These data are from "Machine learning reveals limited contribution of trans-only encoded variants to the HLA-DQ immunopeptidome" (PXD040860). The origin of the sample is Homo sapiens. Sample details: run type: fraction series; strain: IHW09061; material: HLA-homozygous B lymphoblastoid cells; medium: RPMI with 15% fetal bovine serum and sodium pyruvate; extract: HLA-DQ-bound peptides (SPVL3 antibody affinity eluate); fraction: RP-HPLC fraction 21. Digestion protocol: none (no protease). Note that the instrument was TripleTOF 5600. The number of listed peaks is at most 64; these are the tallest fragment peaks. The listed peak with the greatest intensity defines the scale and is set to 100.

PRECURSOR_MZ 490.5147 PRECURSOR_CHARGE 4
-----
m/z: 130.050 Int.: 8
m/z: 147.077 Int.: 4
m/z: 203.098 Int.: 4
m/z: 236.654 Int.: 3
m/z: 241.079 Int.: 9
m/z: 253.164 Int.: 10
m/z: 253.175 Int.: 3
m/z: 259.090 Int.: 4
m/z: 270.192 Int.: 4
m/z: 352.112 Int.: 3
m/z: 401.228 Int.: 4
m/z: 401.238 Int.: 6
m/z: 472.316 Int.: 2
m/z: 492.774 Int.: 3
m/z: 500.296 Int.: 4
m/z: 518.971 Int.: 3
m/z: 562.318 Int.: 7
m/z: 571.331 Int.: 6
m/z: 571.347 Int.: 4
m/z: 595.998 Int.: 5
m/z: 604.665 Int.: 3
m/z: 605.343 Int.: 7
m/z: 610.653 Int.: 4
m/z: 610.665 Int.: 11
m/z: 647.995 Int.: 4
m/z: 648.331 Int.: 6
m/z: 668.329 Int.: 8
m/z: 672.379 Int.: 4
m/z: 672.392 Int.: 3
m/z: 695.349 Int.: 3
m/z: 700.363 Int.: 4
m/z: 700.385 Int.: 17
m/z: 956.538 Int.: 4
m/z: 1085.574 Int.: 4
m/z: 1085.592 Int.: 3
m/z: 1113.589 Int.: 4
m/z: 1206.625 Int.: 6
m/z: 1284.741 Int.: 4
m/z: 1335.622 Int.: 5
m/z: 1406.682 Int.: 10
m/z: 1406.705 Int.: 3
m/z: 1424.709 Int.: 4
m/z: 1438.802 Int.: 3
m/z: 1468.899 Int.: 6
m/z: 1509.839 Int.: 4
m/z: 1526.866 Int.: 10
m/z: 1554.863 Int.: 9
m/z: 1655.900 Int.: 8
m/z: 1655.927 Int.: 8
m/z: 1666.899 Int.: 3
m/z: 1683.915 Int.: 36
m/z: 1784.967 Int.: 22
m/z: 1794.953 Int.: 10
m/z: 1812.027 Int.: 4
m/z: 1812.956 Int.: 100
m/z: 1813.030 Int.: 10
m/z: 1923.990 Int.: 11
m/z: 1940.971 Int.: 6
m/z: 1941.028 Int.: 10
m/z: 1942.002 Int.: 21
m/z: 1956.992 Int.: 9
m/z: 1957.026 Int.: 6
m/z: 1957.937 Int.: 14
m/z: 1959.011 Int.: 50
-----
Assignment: IRMVAEWRLSRGVEEQ - very high, 99%
Modified residues: none | Molecular formula: C84H139N27O25S | From protein: E3 ubiquitin-protein ligase Itchy homolog (ITCH, Q96J02) | Protein's organism: Homo sapiens | Observed mass: 1958.030 Da
Peak identities:
| m/z | ion |
|---|---|
| 147.077 | y1 |
| 270.192 | b2 |
| 401.228 | b3 |
| 500.296 | b4 |
| 571.331 | b5 |
| 700.385 | b6 |
| 1554.863 | b13 |
| 518.971 | b13+++ |
| 1683.915 | b14 |
| 1812.956 | b15 |
| 130.050 | y1-NH3 |
| 259.090 | y2-NH3 |
| 253.164 | b2-NH3 |
| 1438.802 | b12-NH3 |
| 1666.899 | b14-NH3 |
| 1794.953 | b15-H2O |
| 672.392 | a6 |
| 1526.866 | a13 |
| 1655.927 | a14 |
| 1784.967 | a15 |
| 1959.011 | prec |